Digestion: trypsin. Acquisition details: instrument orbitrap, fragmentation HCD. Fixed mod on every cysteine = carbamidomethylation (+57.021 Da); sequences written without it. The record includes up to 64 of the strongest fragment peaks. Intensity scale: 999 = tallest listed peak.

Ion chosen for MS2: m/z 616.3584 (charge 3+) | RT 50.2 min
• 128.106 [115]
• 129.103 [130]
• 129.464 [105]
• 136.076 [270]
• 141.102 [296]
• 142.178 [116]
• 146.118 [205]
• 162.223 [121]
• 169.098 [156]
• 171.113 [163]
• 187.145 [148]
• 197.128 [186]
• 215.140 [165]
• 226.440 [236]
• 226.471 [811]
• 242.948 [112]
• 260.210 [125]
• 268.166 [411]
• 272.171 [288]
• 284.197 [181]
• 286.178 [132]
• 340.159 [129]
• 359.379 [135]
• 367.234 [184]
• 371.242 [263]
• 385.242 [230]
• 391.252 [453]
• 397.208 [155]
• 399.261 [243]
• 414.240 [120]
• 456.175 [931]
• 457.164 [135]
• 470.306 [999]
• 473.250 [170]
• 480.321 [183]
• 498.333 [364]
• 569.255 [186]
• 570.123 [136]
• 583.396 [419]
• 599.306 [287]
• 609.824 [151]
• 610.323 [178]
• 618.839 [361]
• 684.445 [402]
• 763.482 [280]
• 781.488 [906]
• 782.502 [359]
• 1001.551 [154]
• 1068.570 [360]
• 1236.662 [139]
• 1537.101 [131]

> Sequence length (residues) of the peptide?
18 residues long.

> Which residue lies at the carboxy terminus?
Arginine, symbol R.

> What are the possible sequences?
LTALVLPADGDPTIVVPR
Conf.: very high, 99%

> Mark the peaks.
141.102 = internal-PA-CO, 169.098 = internal-PA, 187.145 = a2+, 197.128 = b2-H2O+, 215.140 = b2+, 268.166 = b3-H2O+, 272.171 = y2+, 284.197 = internal-ALV, 286.178 = b3+, 371.242 = y3+, 391.252 = y7++, 397.208 = internal-LPAD, 399.261 = b4+, 456.175 = internal-PADGD, 470.306 = y4+, 480.321 = b5-H2O+, 498.333 = b5+, 583.396 = y5+, 609.824 = y12-H2O++, 610.323 = y12-NH3++, 618.839 = y12++, 684.445 = y6+, 763.482 = y7-H2O+, 781.488 = y7+, 1068.570 = y10+, 1236.662 = y12+